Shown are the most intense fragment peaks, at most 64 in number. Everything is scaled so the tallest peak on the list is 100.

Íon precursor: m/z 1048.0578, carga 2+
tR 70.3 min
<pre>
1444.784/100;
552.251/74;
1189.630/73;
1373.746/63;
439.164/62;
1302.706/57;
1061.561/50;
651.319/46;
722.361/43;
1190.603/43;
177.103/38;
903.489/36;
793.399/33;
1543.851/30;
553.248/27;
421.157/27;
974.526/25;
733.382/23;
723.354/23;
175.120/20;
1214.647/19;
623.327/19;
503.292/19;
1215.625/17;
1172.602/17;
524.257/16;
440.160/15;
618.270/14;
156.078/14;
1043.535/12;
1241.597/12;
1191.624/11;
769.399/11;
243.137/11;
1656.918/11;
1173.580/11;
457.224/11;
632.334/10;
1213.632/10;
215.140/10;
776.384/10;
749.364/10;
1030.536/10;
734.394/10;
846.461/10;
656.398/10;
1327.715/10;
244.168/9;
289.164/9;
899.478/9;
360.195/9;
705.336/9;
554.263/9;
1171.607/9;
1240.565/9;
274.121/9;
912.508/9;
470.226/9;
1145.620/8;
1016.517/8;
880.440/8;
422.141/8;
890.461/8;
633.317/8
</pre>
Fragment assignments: y1 = 175.12, a1 = 177.10, internal LT = 215.14, b2-H2O = 274.12, y2 = 289.16, internal M(+15.99)LV = 360.20, b3-H2O = 421.16, b3 = 439.16, y4 = 503.29, a4 = 524.26, b4 = 552.25, a5 = 623.33, y5 = 632.33, b5-H2O = 633.32, b5 = 651.32, b6 = 722.36, y6 = 733.38, b7 = 793.40, y7 = 846.46, y8 = 903.49, y9 = 974.53, b9-H2O = 1016.52, y10-H2O = 1043.54, y10 = 1061.56, y11-H2O = 1171.61, y11-NH3 = 1172.60, y11 = 1189.63, y12 = 1302.71, y13 = 1373.75, y14 = 1444.78, y15 = 1543.85, y16 = 1656.92
First choice: (+57.02)-FSM(+15.99)LVAAIQSAGLTETLNR
Reliability: 70%
Close rivals: nothing close

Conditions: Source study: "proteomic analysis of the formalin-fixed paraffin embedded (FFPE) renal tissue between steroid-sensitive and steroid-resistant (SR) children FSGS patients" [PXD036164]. The sample derives from Homo sapiens. The sample: material: kidney biopsy, formalin-fixed paraffin-embedded; clinical group: focal segmental glomerulosclerosis (children). Proteins were cut into peptides with trypsin. How were the spectra acquired? On Q Exactive HF, using HCD.